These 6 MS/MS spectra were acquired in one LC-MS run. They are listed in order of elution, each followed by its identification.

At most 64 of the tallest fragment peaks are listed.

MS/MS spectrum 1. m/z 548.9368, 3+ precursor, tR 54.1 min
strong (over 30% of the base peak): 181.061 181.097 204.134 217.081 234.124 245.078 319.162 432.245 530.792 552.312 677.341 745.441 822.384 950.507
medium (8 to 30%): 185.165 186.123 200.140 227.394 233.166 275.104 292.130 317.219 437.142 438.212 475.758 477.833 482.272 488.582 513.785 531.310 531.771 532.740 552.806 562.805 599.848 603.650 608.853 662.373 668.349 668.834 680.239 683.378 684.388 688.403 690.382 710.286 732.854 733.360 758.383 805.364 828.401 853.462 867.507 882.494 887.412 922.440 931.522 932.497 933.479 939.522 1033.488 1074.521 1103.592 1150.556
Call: YQGGDNAGHTIVIDGK
ID confidence: very high, 99%
PTMs: none
Peaks accounted for: 186.123: y2-H2O, 204.134: y2, 275.104: b2-NH3, 292.130: b2, 319.162: y3, 432.245: y4, 531.310: y5, 562.805: y11++, 668.349: y14-H2O++, 668.834: y14-NH3++, 677.341: y14++, 732.854: y15-NH3++, 733.360: y15-NH3++ isotope, 745.441: y7, 882.494: y8, 939.522: y9

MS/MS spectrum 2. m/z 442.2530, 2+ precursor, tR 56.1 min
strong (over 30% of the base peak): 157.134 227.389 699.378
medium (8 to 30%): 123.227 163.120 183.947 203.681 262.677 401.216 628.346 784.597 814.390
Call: AIANLPER
ID confidence: high, 90%
PTMs: none
Peaks accounted for: 157.134: a2, 401.216: y3, 628.346: y5, 699.378: y6

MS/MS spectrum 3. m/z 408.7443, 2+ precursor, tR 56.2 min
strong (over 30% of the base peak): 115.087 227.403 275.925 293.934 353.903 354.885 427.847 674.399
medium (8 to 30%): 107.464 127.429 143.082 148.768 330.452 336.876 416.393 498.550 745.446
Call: AASDLIVK
ID confidence: high, 90%
PTMs: none
Peaks accounted for: 115.087: a2, 143.082: b2, 674.399: y6, 745.446: y7

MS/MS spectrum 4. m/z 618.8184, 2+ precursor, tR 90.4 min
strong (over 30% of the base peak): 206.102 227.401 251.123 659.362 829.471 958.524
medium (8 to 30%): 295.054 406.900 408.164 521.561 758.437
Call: MFEAVGLQVDK
ID confidence: high, 90%
PTMs: none
Peaks accounted for: 251.123: a2, 408.164: b3, 659.362: y6, 758.437: y7, 829.471: y8, 958.524: y9

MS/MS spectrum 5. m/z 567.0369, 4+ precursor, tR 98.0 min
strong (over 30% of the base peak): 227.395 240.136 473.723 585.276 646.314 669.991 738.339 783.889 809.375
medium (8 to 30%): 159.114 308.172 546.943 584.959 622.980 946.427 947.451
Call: ASVAALDAHGELALHAFEETGR
ID confidence: high, 90%
PTMs: none
Peaks accounted for: 240.136: b3-H2O, 473.723: y8++, 584.959: y16+++, 646.314: y18+++, 669.991: y19+++, 738.339: y6, 783.889: y14++, 809.375: y7, 946.427: y8

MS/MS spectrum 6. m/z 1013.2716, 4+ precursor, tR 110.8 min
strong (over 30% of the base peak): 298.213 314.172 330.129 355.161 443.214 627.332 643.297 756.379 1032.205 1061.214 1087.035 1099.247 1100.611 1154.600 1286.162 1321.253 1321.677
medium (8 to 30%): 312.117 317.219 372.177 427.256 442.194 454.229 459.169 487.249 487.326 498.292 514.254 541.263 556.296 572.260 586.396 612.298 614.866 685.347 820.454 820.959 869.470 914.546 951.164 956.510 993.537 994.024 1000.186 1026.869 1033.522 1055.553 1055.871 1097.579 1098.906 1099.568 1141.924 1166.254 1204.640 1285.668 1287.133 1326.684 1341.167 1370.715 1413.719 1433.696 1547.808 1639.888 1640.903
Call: LALEEAEISPEQVAYVNAHGTSTPANEKGESGAIVAVLGK
ID confidence: high, 90%
PTMs: none
Peaks accounted for: 298.213: b3, 312.117: EEA-H2O internal, 314.172: ALE internal, 317.219: y3, 330.129: EEA internal, 355.161: PEQ internal, 372.177: LEE internal, 427.256: b4, 442.194: SPEQ internal, 443.214: ALEE internal, 454.229: PEQV internal, 459.169: EEAE internal, 487.326: y5, 556.296: b5, 586.396: y6, 614.866: y13++, 627.332: b6, 756.379: b7, 820.454: y17++, 820.959: y17++ isotope, 869.470: b8, 956.510: b9, 993.537: y21++, 1032.205: y31+++, 1061.214: y32+++, 1097.579: y23++, 1098.906: y33+++, 1099.247: y33+++ isotope, 1100.611: y12, 1141.924: y34+++, 1154.600: y24++, 1285.668: y26++, 1286.162: y26++ isotope, 1370.715: y28++, 1547.808: y31++, 1639.888: y17, 1640.903: y17 isotope

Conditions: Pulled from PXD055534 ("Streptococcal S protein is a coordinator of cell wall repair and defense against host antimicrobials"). Sampled organism(s): Streptococcus pneumoniae D39. The study examines how the conserved streptococcal S protein (Ess) coordinates cell wall repair and modification in Streptococcus pneumoniae. Proteins interacting with the S protein were identified by GFP-Trap pull-down of a GFP-Ess fusion strain compared with a strain expressing GFP alone as a negative control, followed by LC-MS/MS. Sample conditions: strain: D39; material: cell lysate; medium: C+Y medium; time: exponential phase (OD600 0.2); extract: GFP-Trap pull-down. Protein cleavage by trypsin. The instrument in this experiment was Orbitrap Exploris 480.